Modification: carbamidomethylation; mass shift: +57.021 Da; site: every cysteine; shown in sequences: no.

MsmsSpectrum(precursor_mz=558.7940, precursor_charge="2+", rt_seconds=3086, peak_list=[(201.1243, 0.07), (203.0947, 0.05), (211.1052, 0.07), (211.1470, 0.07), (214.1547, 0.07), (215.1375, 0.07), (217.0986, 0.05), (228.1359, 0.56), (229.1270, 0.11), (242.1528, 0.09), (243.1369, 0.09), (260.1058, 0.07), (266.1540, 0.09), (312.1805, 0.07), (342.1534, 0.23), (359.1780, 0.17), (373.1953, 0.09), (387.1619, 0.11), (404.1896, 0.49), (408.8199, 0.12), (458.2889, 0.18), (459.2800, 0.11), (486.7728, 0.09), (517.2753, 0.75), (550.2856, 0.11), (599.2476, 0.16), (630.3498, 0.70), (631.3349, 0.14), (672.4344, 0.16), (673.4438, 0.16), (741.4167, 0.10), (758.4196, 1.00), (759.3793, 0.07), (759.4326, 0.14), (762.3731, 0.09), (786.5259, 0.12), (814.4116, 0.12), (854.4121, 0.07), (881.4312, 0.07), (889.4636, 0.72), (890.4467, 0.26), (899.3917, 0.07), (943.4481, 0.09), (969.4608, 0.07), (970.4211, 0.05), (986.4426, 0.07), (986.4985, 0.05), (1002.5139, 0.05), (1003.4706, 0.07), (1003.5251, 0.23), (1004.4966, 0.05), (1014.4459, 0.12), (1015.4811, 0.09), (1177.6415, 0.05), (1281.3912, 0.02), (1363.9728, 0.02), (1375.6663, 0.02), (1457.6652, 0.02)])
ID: LNMQLLNDR, probability 0.99
Molecular formula: C46H81N15O15S; Bonds covered: 5 of 8; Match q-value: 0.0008; Order not shown by the fragments: L1-N2, N7-R9
Fragment ions: 758.42 is y6, 517.28 is y4, 889.46 is y7, 630.35 is y5, 228.14 is b2, 404.19 is y3, 342.15 is b3-NH3, 359.18 is b3, 550.29 is precursor-NH3^2, 387.16 is y3-NH3, 373.20 is int. MQL, 242.15 is int. QL, 211.11 is b2-NH3, 260.11 is int. MQ, 214.15 is int. QL-CO

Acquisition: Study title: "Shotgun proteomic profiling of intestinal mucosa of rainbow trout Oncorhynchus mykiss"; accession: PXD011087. Species sampled: Oncorhynchus mykiss. The protease here was trypsin. Source instrument: TripleTOF 5600.